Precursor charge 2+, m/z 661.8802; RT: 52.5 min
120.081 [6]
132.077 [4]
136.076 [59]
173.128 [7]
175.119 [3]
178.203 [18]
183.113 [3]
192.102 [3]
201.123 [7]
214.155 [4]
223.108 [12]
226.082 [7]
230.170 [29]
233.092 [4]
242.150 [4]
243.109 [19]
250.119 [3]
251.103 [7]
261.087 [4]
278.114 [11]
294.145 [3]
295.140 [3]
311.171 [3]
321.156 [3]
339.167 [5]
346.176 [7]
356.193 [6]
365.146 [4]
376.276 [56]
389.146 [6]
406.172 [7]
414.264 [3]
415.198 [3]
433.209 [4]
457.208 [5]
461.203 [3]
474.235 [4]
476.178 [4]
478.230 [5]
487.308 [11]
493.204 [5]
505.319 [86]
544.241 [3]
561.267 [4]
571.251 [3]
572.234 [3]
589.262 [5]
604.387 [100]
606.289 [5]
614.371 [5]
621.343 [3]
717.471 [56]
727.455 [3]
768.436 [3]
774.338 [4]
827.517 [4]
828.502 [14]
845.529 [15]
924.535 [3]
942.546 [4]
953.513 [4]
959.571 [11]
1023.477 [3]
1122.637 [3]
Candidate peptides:
1) LSYNQLVEK[TMT6plex], 0.99
Modifications: a TMT 6/10/11-plex tag on K9; Explained intensity: 82%; Bonds covered: 7 of 8; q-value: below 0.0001; Source protein: Ubiquitin carboxyl-terminal hydrolase MINDY-1 (Mindy1, Q76LS9); Protein's organism: Mus musculus; Observed mass: 1321.746 Da
Assignments: immonium Y at 136.08, a2 at 173.13, b2-H2O at 183.11, b2 at 201.12, int(QL-CO) at 214.16, int(SY-CO) at 223.11, intact tag at 230.17, int(SY-H2O) at 233.09, int(QL) at 242.15, int(NQ) at 243.11, int(YN-CO) at 250.12, int(SY) at 251.10, int(YN) at 278.11, b3-H2O at 346.18, int(NQL) at 356.19, int(SYN) at 365.15, y1 at 376.28, int(YNQ) at 406.17, y5-H2O++ at 414.26, b4-NH3 at 461.20, b4 at 478.23, y2-H2O at 487.31, int(SYNQ) at 493.20, y2 at 505.32, b5-NH3 at 589.26, y3 at 604.39, b5 at 606.29, y4 at 717.47, y5-H2O at 827.52, y5-NH3 at 828.50, y5 at 845.53, y6-NH3 at 942.55, y6 at 959.57, y7 at 1122.64

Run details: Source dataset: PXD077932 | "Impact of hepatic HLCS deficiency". The specimen is from Mus musculus. Study of how liver-specific loss of the biotin ligase Hlcs, which removes all biotin-dependent carboxylation, changes the liver proteome. Livers of 24 h fasted Hlcs floxed mice injected with eGFP (control) or iCre virus were pooled in one TMT 10-plex set and fractionated into 24 fractions. Sample details: run type: fraction series; material: liver; genotype: Hlcs floxed; time: 24 h fasted; tmt mix: eGFP-injected control and iCre-injected Hlcs liver knockout; fraction: 14. Proteolytic enzyme: trypsin. Fragmentation was carried out by HCD, with Orbitrap Fusion Lumos as the instrument.